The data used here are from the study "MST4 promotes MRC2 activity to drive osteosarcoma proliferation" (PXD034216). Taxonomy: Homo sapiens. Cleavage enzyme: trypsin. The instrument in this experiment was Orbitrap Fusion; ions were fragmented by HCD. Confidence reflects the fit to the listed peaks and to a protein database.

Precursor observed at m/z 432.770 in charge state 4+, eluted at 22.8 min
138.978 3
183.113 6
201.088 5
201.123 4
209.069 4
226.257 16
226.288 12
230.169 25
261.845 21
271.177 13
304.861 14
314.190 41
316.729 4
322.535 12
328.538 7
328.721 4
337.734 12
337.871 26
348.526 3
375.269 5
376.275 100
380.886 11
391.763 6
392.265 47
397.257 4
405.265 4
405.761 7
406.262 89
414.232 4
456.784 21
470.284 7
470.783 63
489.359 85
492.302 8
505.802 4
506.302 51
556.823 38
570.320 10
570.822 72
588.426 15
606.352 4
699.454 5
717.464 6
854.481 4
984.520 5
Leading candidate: (tmt)-K(tmt)SHEAEVLK(tmt)
Reliability: secure
PTMs: a TMT 6/10/11-plex tag on the N-terminus, a TMT 6/10/11-plex tag on K1 and a TMT 6/10/11-plex tag on K9; Molecular formula: C69[13C]12H137N16[15N]3O21; Theoretical neutral mass: 1727.0550 Da; Matched intensity: 69%; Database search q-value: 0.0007; Measured neutral mass: 1727.051 Da; Order taken from the database: K1-S2
Assigned peaks:
mz,ion
201.09,int EA
230.17,whole tag
271.18,b3 3+
314.19,b4 3+
337.73,b2 2+
337.87,b5 3+
376.28,y1
380.89,b6 3+
397.26,b3-H2O 2+
406.26,b3 2+
470.78,b4 2+
489.36,y2
506.30,b5 2+
570.82,b6 2+
588.43,y3
699.45,y4-H2O
717.46,y4